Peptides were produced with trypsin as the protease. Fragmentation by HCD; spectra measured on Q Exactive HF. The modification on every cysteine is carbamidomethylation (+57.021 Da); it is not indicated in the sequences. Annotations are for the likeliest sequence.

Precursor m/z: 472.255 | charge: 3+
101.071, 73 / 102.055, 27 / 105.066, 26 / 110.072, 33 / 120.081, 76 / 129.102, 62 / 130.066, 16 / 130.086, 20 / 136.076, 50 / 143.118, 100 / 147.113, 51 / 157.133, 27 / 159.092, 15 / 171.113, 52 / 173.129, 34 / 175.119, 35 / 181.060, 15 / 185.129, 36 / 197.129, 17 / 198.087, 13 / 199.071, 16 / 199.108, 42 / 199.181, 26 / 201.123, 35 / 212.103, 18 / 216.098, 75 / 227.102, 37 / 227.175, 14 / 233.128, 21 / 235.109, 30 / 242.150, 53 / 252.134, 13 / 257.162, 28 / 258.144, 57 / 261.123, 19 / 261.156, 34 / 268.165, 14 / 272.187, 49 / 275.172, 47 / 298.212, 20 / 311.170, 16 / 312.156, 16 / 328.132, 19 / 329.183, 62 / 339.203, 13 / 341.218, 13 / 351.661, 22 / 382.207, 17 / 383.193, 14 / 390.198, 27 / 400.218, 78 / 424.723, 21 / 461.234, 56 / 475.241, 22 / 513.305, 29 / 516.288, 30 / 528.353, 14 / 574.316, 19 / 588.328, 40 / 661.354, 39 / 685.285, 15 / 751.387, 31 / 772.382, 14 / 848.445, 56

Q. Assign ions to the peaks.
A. 175.12: y1 +R, 475.24: y3 +NW, 588.33: y4 +I, 751.39: y5 +Y, 848.45: y6 +P, 424.72: y6++, 171.11: b2 +AV, 242.15: b3 +A, 341.22: b4 +V, 143.12: a2, 268.17: internal AVP, 102.06: imm. E, 136.08: imm. Y, 159.09: imm. W

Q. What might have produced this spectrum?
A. AVAVPEPYINWR (prob. 99%)
Apparently also in the isolation window: SQLAIIQSLADQK/3 at m/z 472.27, with 147.11: y1, 216.10: b2, 275.17: y2, 329.18: b3, 390.20: y3, 400.22: b4, 461.23: y4, 513.31: b5, 574.32: y5, 661.35: y6